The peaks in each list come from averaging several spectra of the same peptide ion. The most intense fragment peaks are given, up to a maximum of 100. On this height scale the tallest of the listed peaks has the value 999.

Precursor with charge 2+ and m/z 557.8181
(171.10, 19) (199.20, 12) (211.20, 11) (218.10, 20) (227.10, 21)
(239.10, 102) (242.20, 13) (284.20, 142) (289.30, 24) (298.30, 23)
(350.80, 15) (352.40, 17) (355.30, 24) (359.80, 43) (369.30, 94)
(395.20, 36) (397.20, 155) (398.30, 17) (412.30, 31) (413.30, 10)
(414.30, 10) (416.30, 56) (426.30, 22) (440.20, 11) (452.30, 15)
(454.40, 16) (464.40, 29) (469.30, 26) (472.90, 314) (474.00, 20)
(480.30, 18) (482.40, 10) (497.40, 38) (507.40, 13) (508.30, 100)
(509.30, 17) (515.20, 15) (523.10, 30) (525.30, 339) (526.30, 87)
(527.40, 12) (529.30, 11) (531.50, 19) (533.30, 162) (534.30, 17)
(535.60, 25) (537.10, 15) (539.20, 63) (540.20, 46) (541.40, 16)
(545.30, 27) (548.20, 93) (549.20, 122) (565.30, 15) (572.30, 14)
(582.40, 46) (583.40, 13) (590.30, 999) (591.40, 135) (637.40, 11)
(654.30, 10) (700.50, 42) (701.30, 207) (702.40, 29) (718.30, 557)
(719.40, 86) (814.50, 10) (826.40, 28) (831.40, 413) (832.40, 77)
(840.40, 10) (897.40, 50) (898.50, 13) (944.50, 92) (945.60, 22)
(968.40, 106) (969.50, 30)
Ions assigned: 289.30 y3 +AAK, 533.30 y5 +PM[+15.9949], 590.30 y6 +G, 718.30 y7 +Q, 359.80 y7++, 831.40 y8 +L, 416.30 y8++, 944.50 y9 +I, 472.90 y9++, 284.20 b3 +VAI, 397.20 b4 +L, 525.30 b5 +Q, 582.40 b6 +G, 826.40 b8 +PM[+15.9949], 897.40 b9 +A, 968.40 b10 +A, 701.30 y7-NH3, 369.30 a4, 497.40 a5, 508.30 b5-NH3 or y10++, 398.30 b4 M+1, 526.30 b5 M+1, 534.30 y5 M+1, 583.40 b6 M+1, 591.40 y6 M+1, 702.40 y7-NH3 M+1, 719.40 y7 M+1, 832.40 y8 M+1, 898.50 b9 M+1, 945.60 y9 M+1, 969.50 b10 M+1
Sequences that fit:
1) VAILQGPM[+15.9949]AAK | 0.99
Molecular formula: C49H87N13O14S
Source protein: Fatty acid synthase subunit beta (fas1, Q9UUG0)
Residues: 1053-1063
Protein's organism: Schizosaccharomyces pombe

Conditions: Biological source: Schizosaccharomyces pombe. Method used for fragmentation: CID. MS2 resolution: low (0.5 m/z tolerance).